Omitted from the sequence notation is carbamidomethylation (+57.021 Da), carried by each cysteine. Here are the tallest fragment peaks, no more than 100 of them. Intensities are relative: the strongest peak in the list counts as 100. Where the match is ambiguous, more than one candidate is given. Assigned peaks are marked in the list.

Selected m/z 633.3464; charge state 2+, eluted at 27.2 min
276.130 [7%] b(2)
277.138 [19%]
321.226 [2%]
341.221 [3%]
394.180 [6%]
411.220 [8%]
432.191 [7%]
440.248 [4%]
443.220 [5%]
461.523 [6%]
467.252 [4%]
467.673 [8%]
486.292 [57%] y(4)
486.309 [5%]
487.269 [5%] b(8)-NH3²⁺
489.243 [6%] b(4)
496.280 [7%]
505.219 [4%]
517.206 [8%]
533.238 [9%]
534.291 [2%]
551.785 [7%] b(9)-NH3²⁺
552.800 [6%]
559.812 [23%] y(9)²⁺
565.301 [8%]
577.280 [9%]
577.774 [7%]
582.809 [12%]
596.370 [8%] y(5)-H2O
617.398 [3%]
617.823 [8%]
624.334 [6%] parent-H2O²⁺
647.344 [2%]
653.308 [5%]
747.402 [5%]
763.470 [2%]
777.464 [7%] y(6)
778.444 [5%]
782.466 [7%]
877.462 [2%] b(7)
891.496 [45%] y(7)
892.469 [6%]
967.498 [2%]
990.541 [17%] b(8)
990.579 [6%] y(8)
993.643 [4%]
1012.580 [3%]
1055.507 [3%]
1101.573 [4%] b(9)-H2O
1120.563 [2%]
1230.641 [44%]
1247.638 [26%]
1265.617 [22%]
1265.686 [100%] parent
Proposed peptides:
1) FQVNYKPLEK	0.99
Modifications: none
Molecular formula: C60H92N14O16
Calculated monoisotopic mass: 1264.6816 Da
Precursor error: -2.6 ppm
Intensity explained: 50%
Cleavages seen: 7 of 9
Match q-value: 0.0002
Source protein: TonB-dependent outer membrane receptor (CCNA_02106, A0A0H3C874)
Residues the ladder does not order: Y5-K6, E9-K10

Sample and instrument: The sample analysed here came from Caulobacter vibrioides NA1000. Proteolysis was carried out with trypsin. The spectra were recorded on timsTOF Pro.